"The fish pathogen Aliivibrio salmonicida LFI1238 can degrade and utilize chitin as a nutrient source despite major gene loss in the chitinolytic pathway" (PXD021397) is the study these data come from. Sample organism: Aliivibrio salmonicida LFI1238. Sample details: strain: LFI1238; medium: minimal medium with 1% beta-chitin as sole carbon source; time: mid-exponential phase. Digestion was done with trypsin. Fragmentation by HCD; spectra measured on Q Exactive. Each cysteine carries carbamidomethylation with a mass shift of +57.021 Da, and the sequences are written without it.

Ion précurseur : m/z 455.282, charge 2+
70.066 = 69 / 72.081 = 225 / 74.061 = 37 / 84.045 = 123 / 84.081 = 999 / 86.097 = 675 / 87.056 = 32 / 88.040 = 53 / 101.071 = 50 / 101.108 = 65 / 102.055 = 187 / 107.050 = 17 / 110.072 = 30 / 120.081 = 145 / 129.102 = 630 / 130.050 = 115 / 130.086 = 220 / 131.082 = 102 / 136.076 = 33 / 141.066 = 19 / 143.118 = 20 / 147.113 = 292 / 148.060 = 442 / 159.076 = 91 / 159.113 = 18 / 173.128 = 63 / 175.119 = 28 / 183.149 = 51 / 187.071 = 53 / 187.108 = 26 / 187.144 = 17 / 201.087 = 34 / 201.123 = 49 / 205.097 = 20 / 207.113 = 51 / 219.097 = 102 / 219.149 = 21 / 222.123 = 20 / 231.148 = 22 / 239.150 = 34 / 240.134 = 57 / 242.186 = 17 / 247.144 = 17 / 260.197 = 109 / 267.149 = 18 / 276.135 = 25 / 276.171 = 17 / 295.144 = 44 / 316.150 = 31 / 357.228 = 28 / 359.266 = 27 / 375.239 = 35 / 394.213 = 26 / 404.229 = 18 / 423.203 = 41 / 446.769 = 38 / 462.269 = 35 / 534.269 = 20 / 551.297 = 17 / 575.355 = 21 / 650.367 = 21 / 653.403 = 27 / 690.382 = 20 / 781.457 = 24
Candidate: KQFFVLK, 0.99
Modifications: none
Formula: C46H72N10O9
Matched intensity: 65%
Precursor neutral mass: 908.549 Da
Peak labels:
| m/z | ion |
|---|---|
| 72.08 | imm V |
| 84.05 | imm Q-NH3 |
| 84.08 | imm K-NH3 |
| 86.10 | imm L/I |
| 101.07 | imm Q |
| 101.11 | a1 |
| 120.08 | imm F |
| 129.10 | y1-H2O |
| 130.09 | y1-NH3 |
| 147.11 | y1 |
| 239.15 | b2-H2O |
| 240.13 | b2-NH3 |
| 242.19 | y2-H2O |
| 260.20 | y2 |
| 267.15 | b4-H2O^2 |
| 359.27 | y3 |
| 394.21 | int. FFV |
| 404.23 | b3 |
| 423.20 | int. QFF |
| 446.77 | prec-NH3^2 |
| 534.27 | b4-NH3 |
| 551.30 | b4 |
| 650.37 | b5 |
| 653.40 | y5 |
| 781.46 | y6 |
Further peaks fit a co-eluting peptide: KFVSIDAE (2+, m/z 454.74): y1 148.06, y2 219.10, b2 276.17, b3 375.24, b4 462.27, b5 575.36, b6 690.38